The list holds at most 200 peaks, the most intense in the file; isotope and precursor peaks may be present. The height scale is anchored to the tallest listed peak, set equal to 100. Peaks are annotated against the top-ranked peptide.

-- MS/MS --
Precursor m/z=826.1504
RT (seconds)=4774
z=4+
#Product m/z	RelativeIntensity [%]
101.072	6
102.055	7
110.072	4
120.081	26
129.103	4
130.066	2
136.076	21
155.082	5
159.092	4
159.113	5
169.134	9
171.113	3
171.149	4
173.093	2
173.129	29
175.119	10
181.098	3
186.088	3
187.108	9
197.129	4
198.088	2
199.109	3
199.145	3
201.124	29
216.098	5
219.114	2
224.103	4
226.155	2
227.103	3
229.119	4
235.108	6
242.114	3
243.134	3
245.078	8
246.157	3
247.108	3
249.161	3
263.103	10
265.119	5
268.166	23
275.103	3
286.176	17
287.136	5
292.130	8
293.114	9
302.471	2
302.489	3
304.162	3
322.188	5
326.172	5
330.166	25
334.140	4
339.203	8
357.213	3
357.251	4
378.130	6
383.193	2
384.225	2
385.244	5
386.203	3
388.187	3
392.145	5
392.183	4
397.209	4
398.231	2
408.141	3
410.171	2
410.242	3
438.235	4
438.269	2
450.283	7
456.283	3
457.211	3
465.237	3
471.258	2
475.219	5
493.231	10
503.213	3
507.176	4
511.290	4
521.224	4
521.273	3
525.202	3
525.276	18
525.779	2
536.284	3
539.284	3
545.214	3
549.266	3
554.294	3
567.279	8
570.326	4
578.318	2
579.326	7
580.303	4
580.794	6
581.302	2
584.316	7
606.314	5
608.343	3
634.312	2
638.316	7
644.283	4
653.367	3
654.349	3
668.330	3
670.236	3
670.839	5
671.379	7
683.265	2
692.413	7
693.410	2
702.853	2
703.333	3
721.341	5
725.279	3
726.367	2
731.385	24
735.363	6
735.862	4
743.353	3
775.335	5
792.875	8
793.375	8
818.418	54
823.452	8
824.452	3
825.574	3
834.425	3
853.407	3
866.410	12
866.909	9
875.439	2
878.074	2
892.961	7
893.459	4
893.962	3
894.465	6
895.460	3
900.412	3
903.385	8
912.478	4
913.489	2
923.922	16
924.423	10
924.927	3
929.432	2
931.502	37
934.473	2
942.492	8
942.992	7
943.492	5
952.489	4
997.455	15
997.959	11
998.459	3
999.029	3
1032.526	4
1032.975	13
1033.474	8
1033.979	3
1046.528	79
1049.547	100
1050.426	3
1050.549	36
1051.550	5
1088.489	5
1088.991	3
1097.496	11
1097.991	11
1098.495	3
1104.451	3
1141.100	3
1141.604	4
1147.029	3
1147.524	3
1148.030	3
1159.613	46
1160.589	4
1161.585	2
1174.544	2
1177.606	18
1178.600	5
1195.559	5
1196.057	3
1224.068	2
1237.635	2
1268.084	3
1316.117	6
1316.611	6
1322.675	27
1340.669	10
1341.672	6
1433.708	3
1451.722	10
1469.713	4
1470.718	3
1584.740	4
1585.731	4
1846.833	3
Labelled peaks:
- immonium Q, 101.072
- immonium E, 102.055
- immonium F, 120.081
- immonium Y, 136.076
- internal GP, 155.082
- a2, 159.113
- internal PV-CO, 169.134
- internal VA, 171.113
- internal VV-CO, 171.149
- y1, 175.119
- internal TP-H2O, 181.098
- internal AN, 186.088
- b2, 187.108
- internal PV, 197.129
- internal NT-H2O, 198.088
- internal TP, 199.109
- internal VV, 199.145
- internal VE-CO, 201.124
- internal NT, 216.098
- internal AF, 219.114
- internal PSG-H2O, 224.103
- internal PE, 227.103
- internal VE, 229.119
- internal FD-CO, 235.108
- internal PSG, 242.114
- internal LE, 243.134
- internal DE, 245.078
- internal FD, 263.103
- internal EY-CO, 265.119
- b3-H2O, 268.166
- internal EY-H2O, 275.103
- b3, 286.176
- internal ANT, 287.136
- internal YQ, 292.130
- internal EY, 293.114
- y2, 322.188
- internal PVE, 326.172
- internal AFD, 334.140
- internal SVVA, 357.213
- a4, 357.251
- internal DFD, 378.130
- internal GPVE, 383.193
- internal VVAN, 384.225
- b4, 385.244
- internal VANT, 386.203
- internal FDE, 392.145
- internal PVEA, 397.209
- internal DEY, 408.141
- internal FDF, 410.171
- internal PSGPV, 438.235
- b5-H2O, 438.269
- y3, 450.283
- b5, 456.283
- internal DFDE, 507.176
- internal FDFD, 525.202
- y8^2+, 525.276
- y8^2+ isotope, 525.779
- internal PSGPVE, 567.279
- b6, 570.326
- y4, 579.326
- y9-H2O^2+, 580.303
- y9-NH3^2+, 580.794
- y9-NH3^2+ isotope, 581.302
- b7-H2O, 653.367
- b7-NH3, 654.349
- y10^2+, 670.839
- b7, 671.379
- y5, 692.413
- y5 isotope, 693.410
- y11^2+, 735.363
- y11^2+ isotope, 735.862
- y12^2+, 792.875
- y12^2+ isotope, 793.375
- y6, 823.452
- y6 isotope, 824.452
- y13^2+, 866.410
- y13^2+ isotope, 866.909
- b10-H2O, 894.465
- b10-H2O isotope, 895.460
- b10, 912.478
- b10 isotope, 913.489
- y14^2+, 923.922
- y14^2+ isotope, 924.423
- y14^2+ 2nd isotope, 924.927
- y7, 952.489
- y15^2+, 997.455
- y15^2+ isotope, 997.959
- y15^2+ 2nd isotope, 998.459
- y8-NH3, 1032.526
- y16^2+, 1032.975
- y16^2+ isotope, 1033.474
- y16^2+ 2nd isotope, 1033.979
- y8, 1049.547
- y8 isotope, 1050.549
- y8 2nd isotope, 1051.550
- y17-H2O^2+, 1088.489
- y17-H2O^2+ isotope, 1088.991
- y17^2+, 1097.496
- y17^2+ isotope, 1097.991
- y17^2+ 2nd isotope, 1098.495
- y18^2+, 1147.029
- y18^2+ isotope, 1147.524
- y18^2+ 2nd isotope, 1148.030
- y9-NH3, 1160.589
- y9-NH3 isotope, 1161.585
- y9, 1177.606
- y9 isotope, 1178.600
- y19^2+, 1195.559
- y19^2+ isotope, 1196.057
- y20^2+, 1224.068
- b13, 1237.635
- y22^2+, 1316.117
- y22^2+ isotope, 1316.611
- y10, 1340.669
- y10 isotope, 1341.672
- y11, 1469.713
- y11 isotope, 1470.718
- y12, 1584.740
- y12 isotope, 1585.731
- y14, 1846.833
Ranked matches:
* VSVVANTPSGPVEAFDFDEYQPEMLEKFR 99%
Modified residues: none
Molecular formula: C149H221N35O48S
Calculated mass: 3300.5649 Da
Precursor mass error: +2.3 ppm
Intensity explained: 60%
Cleavages seen: 26 of 28
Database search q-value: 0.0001
From protein: Collagen alpha-3(VI) chain (COL6A3, P12111)
Position in protein: 1887-1915
Species: Homo sapiens
Residues the ladder does not order: V1-S2, P8-S9

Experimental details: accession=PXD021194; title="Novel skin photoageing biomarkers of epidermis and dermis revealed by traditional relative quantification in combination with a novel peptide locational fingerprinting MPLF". Sample source (organism): Homo sapiens. Proteolysis: trypsin. MS/MS acquired on Q Exactive.